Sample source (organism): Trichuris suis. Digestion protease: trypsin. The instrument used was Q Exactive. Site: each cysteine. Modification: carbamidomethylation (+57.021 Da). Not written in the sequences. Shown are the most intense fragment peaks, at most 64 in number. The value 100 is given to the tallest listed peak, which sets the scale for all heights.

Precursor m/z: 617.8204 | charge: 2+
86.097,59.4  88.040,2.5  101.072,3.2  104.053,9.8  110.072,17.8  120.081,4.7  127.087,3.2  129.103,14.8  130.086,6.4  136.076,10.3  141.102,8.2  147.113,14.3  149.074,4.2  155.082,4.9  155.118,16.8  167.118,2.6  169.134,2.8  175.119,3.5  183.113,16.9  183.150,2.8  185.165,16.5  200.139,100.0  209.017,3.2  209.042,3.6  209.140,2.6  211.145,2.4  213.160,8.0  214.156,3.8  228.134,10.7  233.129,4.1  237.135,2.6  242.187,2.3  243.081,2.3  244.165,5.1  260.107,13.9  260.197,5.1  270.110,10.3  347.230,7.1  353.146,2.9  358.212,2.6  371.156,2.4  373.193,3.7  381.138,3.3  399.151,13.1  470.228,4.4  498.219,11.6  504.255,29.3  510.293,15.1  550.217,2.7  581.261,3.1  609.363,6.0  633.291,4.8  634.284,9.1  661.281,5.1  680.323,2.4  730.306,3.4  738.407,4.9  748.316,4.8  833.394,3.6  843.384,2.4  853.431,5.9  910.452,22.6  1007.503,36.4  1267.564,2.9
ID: NIPGDEVYSLK - 0.99
Mods: none | Theoretical neutral mass: 1233.6241 Da | Mass error: +1.7 ppm | Bonds covered: 9 of 10 | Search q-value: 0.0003 | Source protein: Leucine Rich repeat-containing domain protein (M513_03525, A0A085NP80) | Protein positions: 304-314 | Organism: Trichuris suis | Measured neutral mass: 1233.626 Da
Ions assigned:
86.097,59.4(imm L/I)  88.040,2.5(imm D)  101.072,3.2(none)  104.053,9.8(none)  110.072,17.8(none)  120.081,4.7(none)  127.087,3.2(int. PG-28)  129.103,14.8(y1-18)  130.086,6.4(y1-17)  136.076,10.3(imm Y)  141.102,8.2(none)  147.113,14.3(y1)  149.074,4.2(none)  155.082,4.9(int. PG)  155.118,16.8(none)  167.118,2.6(none)  169.134,2.8(none)  175.119,3.5(none)  183.113,16.9(none)  183.150,2.8(int. IP-28)  185.165,16.5(none)  200.139,100.0(a2)  209.017,3.2(none)  209.042,3.6(none)  209.140,2.6(none)  211.145,2.4(int. IP)  213.160,8.0(none)  214.156,3.8(none)  228.134,10.7(b2)  233.129,4.1(none)  237.135,2.6(none)  242.187,2.3(y2-18)  243.081,2.3(none)  244.165,5.1(none)  260.107,13.9(none)  260.197,5.1(y2)  270.110,10.3(int. PGD)  347.230,7.1(y3)  353.146,2.9(none)  358.212,2.6(none)  371.156,2.4(none)  373.193,3.7(none)  381.138,3.3(none)  399.151,13.1(int. PGDE)  470.228,4.4(none)  498.219,11.6(int. PGDEV)  504.255,29.3(y9^2)  510.293,15.1(y4)  550.217,2.7(none)  581.261,3.1(none)  609.363,6.0(y5)  633.291,4.8(none)  634.284,9.1(none)  661.281,5.1(int. PGDEVY)  680.323,2.4(none)  730.306,3.4(none)  738.407,4.9(y6)  748.316,4.8(none)  833.394,3.6(none)  843.384,2.4(none)  853.431,5.9(y7)  910.452,22.6(y8)  1007.503,36.4(y9)  1267.564,2.9(none)